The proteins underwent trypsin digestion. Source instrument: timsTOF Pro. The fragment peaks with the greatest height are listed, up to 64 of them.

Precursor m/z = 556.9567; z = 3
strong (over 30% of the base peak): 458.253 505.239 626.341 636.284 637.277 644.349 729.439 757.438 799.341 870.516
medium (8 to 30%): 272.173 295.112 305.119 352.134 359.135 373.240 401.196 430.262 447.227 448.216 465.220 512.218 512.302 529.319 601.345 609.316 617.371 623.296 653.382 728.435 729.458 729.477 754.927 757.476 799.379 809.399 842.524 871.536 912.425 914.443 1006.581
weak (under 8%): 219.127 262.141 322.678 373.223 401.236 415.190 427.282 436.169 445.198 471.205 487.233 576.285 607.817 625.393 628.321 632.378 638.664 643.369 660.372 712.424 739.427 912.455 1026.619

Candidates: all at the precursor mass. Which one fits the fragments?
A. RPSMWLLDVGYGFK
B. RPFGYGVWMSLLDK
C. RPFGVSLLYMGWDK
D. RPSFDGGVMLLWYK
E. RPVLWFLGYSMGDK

Candidate C.

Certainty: very high
Peak labels:
* 262.141 = y2+
* 295.112 = internal-YM
* 322.678 = b6++
* 352.134 = internal-YMG
* 359.135 = internal-GWD
* 373.240 = a3+
* 448.216 = y3+
* 458.253 = b4+
* 487.233 = y4-H2O+
* 505.239 = y4+
* 626.341 = b6-H2O+
* 636.284 = y5+
* 644.349 = b6+
* 729.439 = a7+
* 739.427 = b7-H2O+
* 757.438 = b7+
* 799.341 = y6+
* 842.524 = a8+
* 870.516 = b8+
* 912.425 = y7+